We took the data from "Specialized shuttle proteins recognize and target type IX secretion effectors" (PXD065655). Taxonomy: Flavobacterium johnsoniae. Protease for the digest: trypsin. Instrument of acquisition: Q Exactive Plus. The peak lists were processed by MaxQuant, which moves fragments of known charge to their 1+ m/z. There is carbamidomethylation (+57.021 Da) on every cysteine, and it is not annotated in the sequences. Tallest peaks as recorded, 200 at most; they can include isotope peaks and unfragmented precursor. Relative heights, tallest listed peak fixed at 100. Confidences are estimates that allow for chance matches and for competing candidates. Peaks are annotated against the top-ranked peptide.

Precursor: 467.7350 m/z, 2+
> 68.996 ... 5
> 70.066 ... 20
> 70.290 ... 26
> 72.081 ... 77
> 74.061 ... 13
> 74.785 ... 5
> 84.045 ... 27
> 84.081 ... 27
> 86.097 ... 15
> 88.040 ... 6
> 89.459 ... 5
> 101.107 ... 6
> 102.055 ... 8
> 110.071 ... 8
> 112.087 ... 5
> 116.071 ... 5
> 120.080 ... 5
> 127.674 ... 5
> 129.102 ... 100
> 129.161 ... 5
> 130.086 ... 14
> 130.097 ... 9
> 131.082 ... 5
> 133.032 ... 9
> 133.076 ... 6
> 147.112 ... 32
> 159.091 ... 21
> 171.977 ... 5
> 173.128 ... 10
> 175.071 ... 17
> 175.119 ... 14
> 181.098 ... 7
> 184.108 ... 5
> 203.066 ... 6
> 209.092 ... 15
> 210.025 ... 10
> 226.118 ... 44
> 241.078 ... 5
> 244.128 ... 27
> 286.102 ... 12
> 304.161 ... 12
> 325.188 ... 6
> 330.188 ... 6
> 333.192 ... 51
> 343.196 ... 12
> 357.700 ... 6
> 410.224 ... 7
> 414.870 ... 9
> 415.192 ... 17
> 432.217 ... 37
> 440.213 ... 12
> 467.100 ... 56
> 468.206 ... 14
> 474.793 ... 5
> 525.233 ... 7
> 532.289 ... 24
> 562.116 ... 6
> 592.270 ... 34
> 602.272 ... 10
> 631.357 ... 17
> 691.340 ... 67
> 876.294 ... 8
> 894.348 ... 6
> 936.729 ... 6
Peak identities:
147.112,y1 +K
333.192,y2 +W
592.270,y5 +GSD
691.340,y6 +V
410.224,y7++ +K
244.128,b2 +DK
343.196,b3 +V
602.272,b6 +GSD
129.102,y1-H2O
130.086,y1-NH3
226.118,b2-H2O
325.188,b3-H2O
88.040,a1
175.071,internal SD-CO
203.066,internal SD
72.081,imm(V)
84.081,imm(K-NH3)
101.107,imm(K)
159.091,imm(W)
Best candidate: DKVGSDWK
Reliability: 0.99
Modifications: none
Bonds covered: 5 of 7
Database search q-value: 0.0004
Neutral mass: 933.455 Da
Stretches of unproven order: G4-D6